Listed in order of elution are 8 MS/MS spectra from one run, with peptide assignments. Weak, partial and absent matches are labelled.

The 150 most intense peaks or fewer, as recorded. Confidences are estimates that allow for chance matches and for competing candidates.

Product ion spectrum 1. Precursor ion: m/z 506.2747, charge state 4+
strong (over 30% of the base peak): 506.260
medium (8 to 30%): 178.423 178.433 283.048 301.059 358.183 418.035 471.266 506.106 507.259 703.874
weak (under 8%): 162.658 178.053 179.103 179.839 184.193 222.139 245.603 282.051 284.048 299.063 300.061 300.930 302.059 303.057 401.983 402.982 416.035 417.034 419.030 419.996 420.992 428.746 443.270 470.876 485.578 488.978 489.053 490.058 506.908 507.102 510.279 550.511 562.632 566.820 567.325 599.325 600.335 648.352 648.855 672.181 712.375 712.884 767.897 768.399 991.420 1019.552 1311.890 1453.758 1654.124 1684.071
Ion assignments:
  428.75 y7^2+
  1019.55 y8
  510.28 y8^2+
  566.82 y9^2+
  648.35 y10^2+
  712.38 y11^2+
  358.18 b4
  471.27 b5
  599.33 b6
  703.87 y11-17^2+
  443.27 a5
  567.33 y9^2+ 13C
  648.86 y10^2+ 13C
Proposed peptide: RGGSIQQYIYKQEPVQK - 0.90
Monoisotopic mass: 2021.0694 Da | From protein: Proteoglycan 4 (PRG4, Q92954) | Observed mass: 2021.070 Da | Residues the ladder does not order: R1-S4, K11-K17

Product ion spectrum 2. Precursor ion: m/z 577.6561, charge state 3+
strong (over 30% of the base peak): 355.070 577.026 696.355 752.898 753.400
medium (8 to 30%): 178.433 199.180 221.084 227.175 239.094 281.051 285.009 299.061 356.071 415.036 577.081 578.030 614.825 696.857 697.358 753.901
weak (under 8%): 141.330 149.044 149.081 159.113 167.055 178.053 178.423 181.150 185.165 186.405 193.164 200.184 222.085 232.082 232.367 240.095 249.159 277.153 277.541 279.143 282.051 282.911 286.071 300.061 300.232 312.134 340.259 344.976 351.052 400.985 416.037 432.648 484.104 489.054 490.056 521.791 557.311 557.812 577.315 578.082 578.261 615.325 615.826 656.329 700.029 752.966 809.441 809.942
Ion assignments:
  521.79 y10^2+
  557.31 y11^2+
  614.83 y12^2+
  696.36 y13^2+
  752.90 y14^2+
  809.44 y15^2+
  227.18 b2
  340.26 b3
  199.18 a2
  200.18 a2 13C
  557.81 y11^2+ 13C
  615.33 y12^2+ 13C
  615.83 y12^2+ 13C2
  696.86 y13^2+ 13C
  697.36 y13^2+ 13C2
  753.40 y14^2+ 13C
  753.90 y14^2+ 13C2
  809.94 y15^2+ 13C
Proposed peptide: LLIYDASNRATGIPAR - 0.90
Monoisotopic mass: 1729.9475 Da | Observed mass: 1729.946 Da | Residues the ladder does not order: S7-R16

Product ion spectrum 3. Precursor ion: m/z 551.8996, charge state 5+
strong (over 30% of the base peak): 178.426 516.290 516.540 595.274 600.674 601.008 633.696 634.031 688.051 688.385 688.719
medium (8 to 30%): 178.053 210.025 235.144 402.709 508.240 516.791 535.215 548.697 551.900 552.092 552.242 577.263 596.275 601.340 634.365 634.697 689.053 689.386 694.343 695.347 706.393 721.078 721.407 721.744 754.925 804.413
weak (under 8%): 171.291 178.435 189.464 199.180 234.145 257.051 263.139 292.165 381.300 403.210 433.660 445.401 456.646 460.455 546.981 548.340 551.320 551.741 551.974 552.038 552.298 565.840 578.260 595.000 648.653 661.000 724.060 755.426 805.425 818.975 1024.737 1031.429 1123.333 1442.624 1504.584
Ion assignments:
  234.15 y2
  804.41 y8
  402.71 y8^2+
  754.93 y14^2+
  818.98 y15^2+
  600.67 y16^3+
  633.70 y17^3+
  688.05 y18^3+
  721.08 y19^3+
  508.24 b4
  595.27 b5
  694.34 b6
  577.26 b5-18
  551.90 precursor^5+
  235.14 int VY-28
  263.14 int VY
  292.17 int YK
  403.21 y8^2+ 13C
  596.28 b5 13C
  601.01 y16^3+ 13C
  601.34 y16^3+ 13C2
  634.03 y17^3+ 13C
  634.37 y17^3+ 13C2
  634.70 y17^3+ 13C3
  688.39 y18^3+ 13C
  688.72 y18^3+ 13C2
  689.05 y18^3+ 13C3
  695.35 b6 13C
  721.41 y19^3+ 13C
  721.74 y19^3+ 13C2
  755.43 y14^2+ 13C
Proposed peptide: KESYSVYVYKVLKQVHPDTGISSK - 0.90
Monoisotopic mass: 2754.4592 Da | Observed mass: 2754.462 Da | Residues the ladder does not order: K1-Y4, V11-H16, P17-S22, S23-K24

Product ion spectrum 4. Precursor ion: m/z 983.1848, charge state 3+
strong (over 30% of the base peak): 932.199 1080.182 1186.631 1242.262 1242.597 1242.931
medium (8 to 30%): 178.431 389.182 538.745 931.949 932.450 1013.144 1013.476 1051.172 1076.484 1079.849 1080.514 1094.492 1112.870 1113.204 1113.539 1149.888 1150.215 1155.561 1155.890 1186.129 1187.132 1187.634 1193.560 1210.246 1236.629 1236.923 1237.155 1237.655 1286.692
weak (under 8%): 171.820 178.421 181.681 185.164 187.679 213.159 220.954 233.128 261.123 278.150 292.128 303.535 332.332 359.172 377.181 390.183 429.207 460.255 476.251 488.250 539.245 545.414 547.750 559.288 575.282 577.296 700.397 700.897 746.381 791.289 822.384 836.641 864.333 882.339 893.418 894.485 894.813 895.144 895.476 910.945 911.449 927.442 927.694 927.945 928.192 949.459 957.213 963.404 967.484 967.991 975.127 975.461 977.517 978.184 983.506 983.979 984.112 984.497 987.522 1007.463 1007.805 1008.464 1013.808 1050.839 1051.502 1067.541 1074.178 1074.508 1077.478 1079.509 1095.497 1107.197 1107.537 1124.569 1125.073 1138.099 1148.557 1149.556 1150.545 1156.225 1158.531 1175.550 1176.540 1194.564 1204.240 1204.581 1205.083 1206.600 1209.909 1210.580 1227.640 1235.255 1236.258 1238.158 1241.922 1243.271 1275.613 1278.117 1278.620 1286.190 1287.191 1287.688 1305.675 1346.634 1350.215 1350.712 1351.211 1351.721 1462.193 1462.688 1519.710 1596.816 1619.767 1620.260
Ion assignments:
  700.40 y12^2+
  1186.13 y21^2+
  1286.19 y23^2+
  1350.22 y24^2+
  377.18 b3
  476.25 b4
  577.30 b5
  1227.64 y22-18^2+
  359.17 b3-18
  559.29 b5-18
  977.52 precursor-17^3+
  700.90 y12^2+ 13C
  1186.63 y21^2+ 13C
  1187.13 y21^2+ 13C2
  1187.63 y21^2+ 13C3
  1286.69 y23^2+ 13C
  1287.19 y23^2+ 13C2
  1287.69 y23^2+ 13C3
  1350.71 y24^2+ 13C
  1351.21 y24^2+ 13C2
  1351.72 y24^2+ 13C3
Proposed peptide: FTQVTPTSLSAQWTPPNVQLTGYRVR - 0.60; else anything else - 0.40
Observed mass: 2946.533 Da

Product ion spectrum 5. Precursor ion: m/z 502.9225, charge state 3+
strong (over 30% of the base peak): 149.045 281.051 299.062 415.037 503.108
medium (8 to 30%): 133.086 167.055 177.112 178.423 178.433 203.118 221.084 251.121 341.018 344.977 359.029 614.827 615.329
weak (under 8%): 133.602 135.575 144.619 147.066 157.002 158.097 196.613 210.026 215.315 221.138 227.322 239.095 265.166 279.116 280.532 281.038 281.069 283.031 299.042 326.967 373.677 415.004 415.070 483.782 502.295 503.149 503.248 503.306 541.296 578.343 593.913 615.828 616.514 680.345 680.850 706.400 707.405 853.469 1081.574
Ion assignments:
  578.34 y4
  706.40 y5
  853.47 y6
  483.78 y7^2+
  1081.57 y8
  541.30 y8^2+
  614.83 y9^2+
  680.35 y10^2+
  279.12 b2
  251.12 a2
  615.33 y9^2+ 13C
  615.83 y9^2+ 13C2
  680.85 y10^2+ 13C
  707.41 y5 13C
Proposed peptide: FMFDLFQQFRK - 0.90
Monoisotopic mass: 1505.7489 Da | Observed mass: 1505.746 Da | Residues the ladder does not order: Q8-K11

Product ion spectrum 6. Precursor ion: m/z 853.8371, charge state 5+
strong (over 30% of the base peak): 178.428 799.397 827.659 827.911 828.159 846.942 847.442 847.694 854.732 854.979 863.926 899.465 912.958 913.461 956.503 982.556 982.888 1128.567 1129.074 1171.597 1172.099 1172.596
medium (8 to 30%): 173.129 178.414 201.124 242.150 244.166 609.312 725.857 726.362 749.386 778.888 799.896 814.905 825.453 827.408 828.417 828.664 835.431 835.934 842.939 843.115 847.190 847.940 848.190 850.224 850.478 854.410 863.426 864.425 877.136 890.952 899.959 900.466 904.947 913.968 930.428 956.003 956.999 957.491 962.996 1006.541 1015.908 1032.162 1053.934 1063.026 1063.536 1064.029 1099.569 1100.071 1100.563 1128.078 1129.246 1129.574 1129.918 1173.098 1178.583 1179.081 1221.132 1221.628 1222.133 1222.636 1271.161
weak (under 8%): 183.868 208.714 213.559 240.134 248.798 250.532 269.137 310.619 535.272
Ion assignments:
  244.17 y2
  778.89 y13^2+
  835.43 y14^2+
  899.47 y15^2+
  956.00 y16^2+
  1099.57 y19^2+
  1128.08 y20^2+
  1171.60 y21^2+
  1221.13 y22^2+
  725.86 b13^2+
  799.40 b14^2+
  863.43 b15^2+
  912.96 b16^2+
  1063.03 b20^2+
  890.95 y15-17^2+
  726.36 b13^2+ 13C
  799.90 b14^2+ 13C
  835.93 y14^2+ 13C
  863.93 b15^2+ 13C
  864.43 b15^2+ 13C2
  899.96 y15^2+ 13C
  900.47 y15^2+ 13C2
  913.46 b16^2+ 13C
  913.97 b16^2+ 13C2
  956.50 y16^2+ 13C
  957.00 y16^2+ 13C2
  1063.54 b20^2+ 13C
  1064.03 b20^2+ 13C2
  1100.07 y19^2+ 13C
  1172.10 y21^2+ 13C
  1172.60 y21^2+ 13C2
  1173.10 y21^2+ 13C3
  1221.63 y22^2+ 13C
  1222.13 y22^2+ 13C2
  1222.64 y22^2+ 13C3
Proposed peptide: RSLGFC[Carbamidomethyl]DTTNKGLFQVVSGGMVLQLQQGDQVWVEKDPK - 0.90
Monoisotopic mass: 4264.1409 Da | From protein: Complement C1q subcomponent subunit A (C1QA, P02745) | Observed mass: 4264.149 Da | Residues the ladder does not order: R1-L13, M21-V22, Q26-D36, P37-K38

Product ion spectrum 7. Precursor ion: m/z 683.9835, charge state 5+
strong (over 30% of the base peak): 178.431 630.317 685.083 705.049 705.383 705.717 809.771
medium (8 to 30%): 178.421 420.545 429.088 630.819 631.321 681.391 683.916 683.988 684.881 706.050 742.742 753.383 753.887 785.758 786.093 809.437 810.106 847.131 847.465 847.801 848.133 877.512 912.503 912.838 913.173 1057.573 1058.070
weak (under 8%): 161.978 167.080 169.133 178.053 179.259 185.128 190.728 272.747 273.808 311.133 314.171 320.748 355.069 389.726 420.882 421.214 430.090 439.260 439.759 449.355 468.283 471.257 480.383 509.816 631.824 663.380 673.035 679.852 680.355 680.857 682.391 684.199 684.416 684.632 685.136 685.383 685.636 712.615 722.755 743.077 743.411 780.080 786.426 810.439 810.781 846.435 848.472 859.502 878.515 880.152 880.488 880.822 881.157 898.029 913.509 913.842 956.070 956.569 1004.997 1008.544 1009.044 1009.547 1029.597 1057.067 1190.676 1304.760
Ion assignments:
  630.32 y11^2+
  420.55 y11^3+
  679.85 y12^2+
  753.38 y13^2+
  846.44 y15^2+
  1008.54 y18^2+
  1057.07 y19^2+
  705.05 y19^3+
  742.74 y20^3+
  785.76 y21^3+
  809.44 y22^3+
  847.13 y23^3+
  880.15 y24^3+
  912.50 y25^3+
  471.26 b4
  681.39 b6
  389.73 b7^2+
  877.51 b8
  439.26 b8^2+
  1190.68 b11
  956.07 b18^2+
  1029.60 b19^2+
  663.38 b6-18
  859.50 b8-18
  185.13 int IA
  314.17 int IAE
  420.88 y11^3+ 13C
  421.21 y11^3+ 13C2
  439.76 b8^2+ 13C
  630.82 y11^2+ 13C
  631.32 y11^2+ 13C2
  631.82 y11^2+ 13C3
  680.36 y12^2+ 13C
  680.86 y12^2+ 13C2
  682.39 b6 13C
  705.38 y19^3+ 13C
  705.72 y19^3+ 13C2
  706.05 y19^3+ 13C3
  743.08 y20^3+ 13C
  743.41 y20^3+ 13C2
  753.89 y13^2+ 13C
  786.09 y21^3+ 13C
  786.43 y21^3+ 13C2
  809.77 y22^3+ 13C
  810.11 y22^3+ 13C2
  810.44 y22^3+ 13C3
  847.47 y23^3+ 13C
  847.80 y23^3+ 13C2
  848.13 y23^3+ 13C3
  878.52 b8 13C
  880.49 y24^3+ 13C
  880.82 y24^3+ 13C2
  881.16 y24^3+ 13C3
  912.84 y25^3+ 13C
  913.17 y25^3+ 13C2
  913.51 y25^3+ 13C3
  956.57 b18^2+ 13C
  1009.04 y18^2+ 13C
  1009.55 y18^2+ 13C2
Proposed peptide: EKNVPLPVIAELPPKVSVFVPPRDGFFGNPR - 0.90
Monoisotopic mass: 3414.8816 Da | From protein: Immunoglobulin heavy constant mu (IGHM, P01871) | Observed mass: 3414.881 Da | Residues the ladder does not order: E1-V4, P5-L6, P14-V16, S17-V18, P21-R31

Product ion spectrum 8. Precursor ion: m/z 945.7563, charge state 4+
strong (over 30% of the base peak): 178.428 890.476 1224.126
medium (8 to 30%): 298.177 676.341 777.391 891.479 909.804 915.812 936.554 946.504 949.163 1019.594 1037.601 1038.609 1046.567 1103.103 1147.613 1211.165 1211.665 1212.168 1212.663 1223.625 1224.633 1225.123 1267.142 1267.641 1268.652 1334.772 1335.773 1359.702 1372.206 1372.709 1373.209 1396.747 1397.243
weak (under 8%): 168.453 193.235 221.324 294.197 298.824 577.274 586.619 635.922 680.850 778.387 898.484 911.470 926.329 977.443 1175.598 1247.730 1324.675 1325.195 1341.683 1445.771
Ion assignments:
  577.27 y4
  676.34 y5
  777.39 y6
  890.48 y7
  1046.57 y9
  1147.61 y10
  1359.70 y12
  1223.63 y22^2+
  1267.14 y23^2+
  1372.21 y25^2+
  936.55 b9
  1037.60 b10
  1247.73 b12
  1334.77 b13
  1211.17 b23^2+
  1445.77 b28^2+
  1341.68 y12-18
  1019.59 b10-18
  298.18 int VTP
  891.48 y7 13C
  1038.61 b10 13C
  1211.67 b23^2+ 13C
  1212.17 b23^2+ 13C2
  1212.66 b23^2+ 13C3
  1224.13 y22^2+ 13C
  1224.63 y22^2+ 13C2
  1267.64 y23^2+ 13C
  1335.77 b13 13C
  1372.71 y25^2+ 13C
  1373.21 y25^2+ 13C2
Proposed peptide: DAPIVNKVVTPLSPPTNLHLEANPDTGVLTVSWER - 0.90
Monoisotopic mass: 3778.9894 Da | From protein: Fibronectin (FN1, P02751) | Observed mass: 3778.996 Da | Residues the ladder does not order: D1-V9, P11-L12, P14-N23, P24-D25, G27-V28, S32-R35

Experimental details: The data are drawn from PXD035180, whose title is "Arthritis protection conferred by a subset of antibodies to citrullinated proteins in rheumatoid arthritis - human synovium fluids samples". The sample was obtained from Homo sapiens. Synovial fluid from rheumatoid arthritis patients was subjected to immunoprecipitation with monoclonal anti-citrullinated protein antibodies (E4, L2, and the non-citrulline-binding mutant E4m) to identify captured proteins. Conditions of this sample: material: synovial fluid, immunoprecipitated; clinical group: rheumatoid arthritis. For digestion, trypsin was used. Instrument and fragmentation method: Orbitrap Fusion Lumos, HCD.